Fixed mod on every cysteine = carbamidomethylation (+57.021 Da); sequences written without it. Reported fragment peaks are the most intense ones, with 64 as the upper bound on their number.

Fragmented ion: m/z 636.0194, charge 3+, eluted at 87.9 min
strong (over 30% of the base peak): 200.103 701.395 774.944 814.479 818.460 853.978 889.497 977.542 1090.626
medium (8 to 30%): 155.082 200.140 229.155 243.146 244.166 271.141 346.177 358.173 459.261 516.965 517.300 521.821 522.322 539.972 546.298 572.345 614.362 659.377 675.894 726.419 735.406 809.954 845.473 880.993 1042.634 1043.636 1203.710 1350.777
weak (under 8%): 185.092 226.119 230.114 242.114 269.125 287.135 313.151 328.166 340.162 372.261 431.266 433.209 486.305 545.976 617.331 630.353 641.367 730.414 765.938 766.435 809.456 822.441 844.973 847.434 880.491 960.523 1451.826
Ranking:
1) GAAASPTFLLYLSQNKPK (confidence 99%)
Calculated monoisotopic mass: 1905.0360 Da
Bonds covered: 15 of 17
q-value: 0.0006
Protein: T-cell surface glycoprotein CD8 alpha chain (CD8A, P01732)
Position in protein: 62-79
Protein's organism: Homo sapiens
Fragment assignments:
- y13(2+), 774.944
- y14(2+), 818.460
- y8, 977.542
- y15(2+), 853.978
- y9, 1090.626
- y16(2+), 889.497
- b3, 200.103
- y6, 701.395
- y7, 814.479
- y2, 244.166
- y10, 1203.710
- b4, 271.141
- a4, 243.146
- PTFL internal, 459.261
- y11, 1350.777
- y12(2+), 726.419
- b5, 358.173
- y15-H2O(2+) iso1, 845.473
- y11(2+), 675.894
- y5, 614.362
- y14-NH3(2+), 809.954
- PTFLL internal, 572.345
- PTF internal, 346.177
- y16-H2O(2+) iso1, 880.993
- PTFLLY internal, 735.406
- y16-H2O(2+), 880.491
- PTF-H2O internal, 328.166
- y15-H2O(2+), 844.973
- AAS internal, 230.114
- y4, 486.305
- y12, 1451.826
- y14-H2O(2+), 809.456
- y3, 372.261
- y13-NH3(2+), 766.435
- y13-H2O(2+), 765.938
- y8-NH3, 960.523
- b5-H2O, 340.162
- SPTF internal, 433.209
- SP internal, 185.092

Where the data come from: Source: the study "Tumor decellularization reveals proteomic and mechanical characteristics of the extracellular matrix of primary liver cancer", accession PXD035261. Organism(s): Homo sapiens. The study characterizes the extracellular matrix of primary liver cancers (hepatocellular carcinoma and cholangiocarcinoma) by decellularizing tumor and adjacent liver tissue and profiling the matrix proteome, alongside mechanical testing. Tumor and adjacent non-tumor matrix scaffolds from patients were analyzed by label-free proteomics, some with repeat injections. The digestion used trypsin. Instrument = Orbitrap Fusion Lumos; fragmentation = HCD.